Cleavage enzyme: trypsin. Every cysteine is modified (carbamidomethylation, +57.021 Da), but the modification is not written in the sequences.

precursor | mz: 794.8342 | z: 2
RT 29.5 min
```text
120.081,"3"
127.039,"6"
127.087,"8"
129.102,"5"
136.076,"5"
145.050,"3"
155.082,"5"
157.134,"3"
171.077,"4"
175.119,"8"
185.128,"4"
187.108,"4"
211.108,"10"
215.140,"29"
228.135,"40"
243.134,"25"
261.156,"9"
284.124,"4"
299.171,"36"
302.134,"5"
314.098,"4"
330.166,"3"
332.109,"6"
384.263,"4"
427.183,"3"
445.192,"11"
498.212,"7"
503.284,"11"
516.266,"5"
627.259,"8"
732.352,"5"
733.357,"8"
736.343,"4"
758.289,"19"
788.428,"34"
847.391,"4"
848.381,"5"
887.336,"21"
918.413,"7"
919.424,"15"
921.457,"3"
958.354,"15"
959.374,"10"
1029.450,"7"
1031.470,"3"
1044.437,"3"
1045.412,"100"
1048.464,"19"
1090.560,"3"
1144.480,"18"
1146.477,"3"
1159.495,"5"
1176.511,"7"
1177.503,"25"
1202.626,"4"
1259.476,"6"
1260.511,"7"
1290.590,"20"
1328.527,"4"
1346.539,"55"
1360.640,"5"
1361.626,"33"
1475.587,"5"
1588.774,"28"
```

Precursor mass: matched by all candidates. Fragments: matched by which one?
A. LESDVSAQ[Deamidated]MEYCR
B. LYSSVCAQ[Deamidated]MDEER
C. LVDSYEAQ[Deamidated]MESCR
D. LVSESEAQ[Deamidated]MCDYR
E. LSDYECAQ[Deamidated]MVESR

Answer: A (LESDVSAQ[Deamidated]MEYCR). Matched b and y ions by option: 12 for A, 2 for B, 2 for C, 3 for D and 2 for E.

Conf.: 0.99
Peaks accounted for: y(8) 1045.412, y(11) 1346.539, a(2) 215.140, b(2) 243.134, y(6) 887.336, y(5) 758.289, y(9) 1144.480, b(4) 445.192, y(4) 627.259, y(1) 175.119, y(3) 498.212, ESD internal 332.109, imm Y 136.076, SDV internal 302.134, y(12) 1475.587, VS internal 187.108, y(11)-H2O 1328.527, SDV-H2O internal 284.124, ESD-H2O internal 314.098, b(4)-H2O 427.183, b(3) 330.166